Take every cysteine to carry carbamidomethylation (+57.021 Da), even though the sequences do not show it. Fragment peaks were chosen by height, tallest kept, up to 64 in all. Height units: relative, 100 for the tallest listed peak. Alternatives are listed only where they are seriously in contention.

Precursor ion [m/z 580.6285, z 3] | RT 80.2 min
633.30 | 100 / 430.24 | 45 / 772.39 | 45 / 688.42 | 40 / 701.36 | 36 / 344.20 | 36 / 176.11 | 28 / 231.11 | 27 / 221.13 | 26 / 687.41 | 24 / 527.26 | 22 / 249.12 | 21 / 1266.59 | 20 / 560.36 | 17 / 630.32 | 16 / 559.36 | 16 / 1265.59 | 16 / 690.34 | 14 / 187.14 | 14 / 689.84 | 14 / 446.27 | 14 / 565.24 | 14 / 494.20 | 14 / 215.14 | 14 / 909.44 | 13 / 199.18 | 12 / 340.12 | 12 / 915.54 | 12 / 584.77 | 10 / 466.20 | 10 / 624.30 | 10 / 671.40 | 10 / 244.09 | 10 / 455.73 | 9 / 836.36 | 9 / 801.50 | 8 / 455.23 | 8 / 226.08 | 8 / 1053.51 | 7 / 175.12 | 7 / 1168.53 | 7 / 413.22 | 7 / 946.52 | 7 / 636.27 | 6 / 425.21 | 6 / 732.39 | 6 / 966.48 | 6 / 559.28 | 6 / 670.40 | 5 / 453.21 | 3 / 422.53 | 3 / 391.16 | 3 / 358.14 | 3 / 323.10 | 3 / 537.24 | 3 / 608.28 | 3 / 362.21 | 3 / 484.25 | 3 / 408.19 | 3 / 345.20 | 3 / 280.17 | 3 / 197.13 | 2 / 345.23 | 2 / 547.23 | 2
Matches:
1. FTIIPDSGHAAAEPGTR (near certain, 99%)
Mods: none | Elemental formula: C76H118N22O25 | Calculated monoisotopic mass: 1738.8638 Da | Precursor mass error: -0.1 ppm | Cleavages seen: 13 of 16 | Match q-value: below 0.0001 | Measured neutral mass: 1738.864 Da | Order taken from the database: F1-T2, P14-T16
Fragment ions:
- y13(2+), 633.30
- y4, 430.24
- y8, 772.39
- y7, 701.36
- b3-H2O, 344.20
- b2-H2O, 231.11
- a2, 221.13
- y11(2+), 527.26
- b2, 249.12
- y13 M+1, 1266.59
- y6, 630.32
- y13, 1265.59
- int(TI-CO), 187.14
- y14(2+), 689.84
- int(PDSGHA), 565.24
- int(PDSGH), 494.20
- int(TI), 215.14
- y9, 909.44
- y12(2+), 584.77
- y13-H2O(2+), 624.30
- y9(2+) M+1, 455.73
- y9(2+), 455.23
- y11, 1053.51
- y1, 175.12
- y12, 1168.53
- y4-NH3, 413.22
- y10, 966.48
- y5, 559.28
- b3, 362.21
- int(TI-H2O), 197.13
Apparently also in the isolation window: ENNIQLTGLR, charge 2, m/z 579.32; its peaks: b2 244.09, b3 358.14, y4 446.27, y5 559.36, y6 687.41

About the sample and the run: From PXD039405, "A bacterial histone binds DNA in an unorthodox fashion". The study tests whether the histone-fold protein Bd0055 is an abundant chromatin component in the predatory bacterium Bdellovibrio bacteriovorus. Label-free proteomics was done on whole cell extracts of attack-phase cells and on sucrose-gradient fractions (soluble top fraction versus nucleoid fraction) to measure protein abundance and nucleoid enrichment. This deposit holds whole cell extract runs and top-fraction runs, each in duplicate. Cleavage enzyme: trypsin. The spectra were recorded with HCD fragmentation.